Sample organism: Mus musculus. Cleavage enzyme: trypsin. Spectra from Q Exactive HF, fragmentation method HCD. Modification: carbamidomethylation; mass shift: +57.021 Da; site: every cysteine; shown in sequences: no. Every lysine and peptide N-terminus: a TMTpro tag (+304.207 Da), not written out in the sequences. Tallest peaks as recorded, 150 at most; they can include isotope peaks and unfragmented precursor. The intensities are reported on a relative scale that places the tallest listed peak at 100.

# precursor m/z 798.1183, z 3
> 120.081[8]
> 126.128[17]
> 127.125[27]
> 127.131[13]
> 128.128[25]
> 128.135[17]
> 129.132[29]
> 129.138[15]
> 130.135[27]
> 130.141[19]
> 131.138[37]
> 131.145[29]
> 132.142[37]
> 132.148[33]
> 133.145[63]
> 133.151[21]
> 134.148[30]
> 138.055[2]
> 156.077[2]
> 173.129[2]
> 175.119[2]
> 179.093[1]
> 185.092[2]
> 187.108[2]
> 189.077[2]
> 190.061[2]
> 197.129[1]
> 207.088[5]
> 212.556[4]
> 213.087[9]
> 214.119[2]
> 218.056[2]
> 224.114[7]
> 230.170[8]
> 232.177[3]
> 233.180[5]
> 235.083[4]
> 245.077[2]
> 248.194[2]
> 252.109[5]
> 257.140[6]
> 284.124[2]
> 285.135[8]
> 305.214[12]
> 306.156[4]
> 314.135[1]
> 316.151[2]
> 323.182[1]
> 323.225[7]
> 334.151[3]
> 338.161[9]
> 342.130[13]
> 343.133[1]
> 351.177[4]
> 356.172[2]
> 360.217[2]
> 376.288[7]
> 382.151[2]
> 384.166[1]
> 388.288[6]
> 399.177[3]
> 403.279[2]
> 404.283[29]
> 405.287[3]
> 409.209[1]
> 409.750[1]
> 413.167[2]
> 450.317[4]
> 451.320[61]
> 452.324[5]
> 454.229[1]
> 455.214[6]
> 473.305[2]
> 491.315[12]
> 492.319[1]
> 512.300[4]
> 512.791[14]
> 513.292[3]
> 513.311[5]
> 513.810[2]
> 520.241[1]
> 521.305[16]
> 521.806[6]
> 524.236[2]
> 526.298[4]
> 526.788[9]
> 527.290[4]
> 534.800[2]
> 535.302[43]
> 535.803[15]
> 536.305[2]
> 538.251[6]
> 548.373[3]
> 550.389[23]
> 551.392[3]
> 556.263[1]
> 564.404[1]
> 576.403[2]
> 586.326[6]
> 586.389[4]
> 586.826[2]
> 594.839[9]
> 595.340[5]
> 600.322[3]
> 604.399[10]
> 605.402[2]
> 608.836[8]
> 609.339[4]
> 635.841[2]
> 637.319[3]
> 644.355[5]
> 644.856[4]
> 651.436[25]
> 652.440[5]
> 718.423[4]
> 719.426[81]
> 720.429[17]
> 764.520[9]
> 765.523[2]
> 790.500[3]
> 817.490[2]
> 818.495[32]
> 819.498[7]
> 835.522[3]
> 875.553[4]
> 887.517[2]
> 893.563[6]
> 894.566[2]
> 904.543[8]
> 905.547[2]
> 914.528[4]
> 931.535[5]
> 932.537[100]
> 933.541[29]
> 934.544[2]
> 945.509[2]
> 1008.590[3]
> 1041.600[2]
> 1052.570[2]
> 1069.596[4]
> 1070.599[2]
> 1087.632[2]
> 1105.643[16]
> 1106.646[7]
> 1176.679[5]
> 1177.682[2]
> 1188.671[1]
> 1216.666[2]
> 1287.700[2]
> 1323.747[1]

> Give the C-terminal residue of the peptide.
K, lysine.

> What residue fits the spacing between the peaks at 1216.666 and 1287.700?
The gap amounts to 71.034; the matching residue is alanine (A) at residue mass 71.037.

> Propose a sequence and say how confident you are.
VSLDVNHFAPDELTVK, 99%

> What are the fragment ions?
451.32 [y(1) +K] | 550.39 [y(2) +V] | 651.44 [y(3) +T] | 764.52 [y(4) +L] | 893.56 [y(5) +E] | 1008.59 [y(6) +D] | 1105.64 [y(7) +P] | 1176.68 [y(8) +A] | 1323.75 [y(9) +F] | 404.28 [b(1) +V] | 491.32 [b(2) +S] | 604.40 [b(3) +L] | 719.43 [b(4) +D] | 818.50 [b(5) +V] | 932.54 [b(6) +N] | 1069.60 [b(7) +H] | 535.30 [b(7)++] | 1216.67 [b(8) +F] | 608.84 [b(8)++] | 1287.70 [b(9) +A] | 644.36 [b(9)++] | 875.55 [y(5)-H2O] | 1087.63 [y(7)-H2O] | 473.31 [b(2)-H2O] | 586.39 [b(3)-H2O] | 914.53 [b(6)-H2O] | 1052.57 [b(7)-NH3] | 526.30 [b(7)-H2O++] | 526.79 [b(7)-NH3++] | 600.32 [b(8)-NH3++] | 635.84 [b(9)-NH3++] | 376.29 [a(1)] | 576.40 [a(3)] | 790.50 [a(5)] | 904.54 [a(6)] | 1041.60 [a(7)] | 1188.67 [a(8)] | 185.09 [PD-CO internal] | 213.09 [PD internal] | 214.12 [VN internal] | 224.11 [NH-CO internal] | 245.08 [DE internal] | 252.11 [NH internal] | 257.14 [HF-CO internal] | 284.12 [APD internal] | 285.14 [HF internal] | 316.15 [SLD internal] | 342.13 [PDE internal] | 351.18 [VNH internal] | 356.17 [HFA internal] | 399.18 [NHF internal] | 413.17 [APDE internal] | 455.21 [PDEL internal] | 556.26 [PDELT internal] | 120.08 [imm. F] | 305.21 [intact tag] | 126.13 [reporter ion] | 127.13 [reporter ion] | 127.13 [reporter ion] | 128.13 [reporter ion] | 128.14 [reporter ion] | 129.13 [reporter ion] | 129.14 [reporter ion] | 130.14 [reporter ion] | 130.14 [reporter ion] | 131.14 [reporter ion] | 131.15 [reporter ion] | 132.14 [reporter ion] | 132.15 [reporter ion] | 133.15 [reporter ion] | 133.15 [reporter ion] | 134.15 [reporter ion] | 343.13 [PDE internal isotope] | 405.29 [b(1) isotope] | 452.32 [y(1) isotope] | 492.32 [b(2) isotope] | 527.29 [b(7)-NH3++ isotope] | 535.80 [b(7)++ isotope] | 536.31 [b(7)++ 2nd isotope] | 551.39 [y(2) isotope] | 605.40 [b(3) isotope] | 609.34 [b(8)++ isotope] | 644.86 [b(9)++ isotope] | 652.44 [y(3) isotope] | 720.43 [b(4) isotope] | 765.52 [y(4) isotope] | 819.50 [b(5) isotope] | 894.57 [y(5) isotope] | 905.55 [a(6) isotope] | 933.54 [b(6) isotope] | 934.54 [b(6) 2nd isotope] | 1070.60 [b(7) isotope] | 1106.65 [y(7) isotope] | 1177.68 [y(8) isotope]

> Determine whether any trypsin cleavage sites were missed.
The peptide contains none.

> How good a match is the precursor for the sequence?
+1.5 ppm, based on a calculated m/z of 798.1171.

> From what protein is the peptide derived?
Truncated hsp25 (Hspb1, Q9Z2L2), residues 20 to 35.

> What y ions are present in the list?
y1, y2, y3, y4, y5, y6, y7, y8 and y9.